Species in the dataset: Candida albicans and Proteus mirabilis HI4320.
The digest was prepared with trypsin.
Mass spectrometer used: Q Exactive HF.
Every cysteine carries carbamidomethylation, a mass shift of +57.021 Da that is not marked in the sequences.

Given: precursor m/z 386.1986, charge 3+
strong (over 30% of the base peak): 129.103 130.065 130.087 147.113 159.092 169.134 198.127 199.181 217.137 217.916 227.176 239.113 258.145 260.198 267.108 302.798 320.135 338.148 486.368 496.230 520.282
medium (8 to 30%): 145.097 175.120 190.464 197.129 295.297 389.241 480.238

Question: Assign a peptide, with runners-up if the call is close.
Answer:
* HEAWLMLEK - confident

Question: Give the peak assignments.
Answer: 147.11 (y1); 389.24 (y3); 520.28 (y4); 267.11 (b2); 338.15 (b3); 129.10 (y1-H2O); 130.09 (y1-NH3); 258.15 (y2-H2O); 320.14 (b3-H2O); 239.11 (a2); 159.09 (imm. W)

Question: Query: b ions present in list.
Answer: b2 and b3.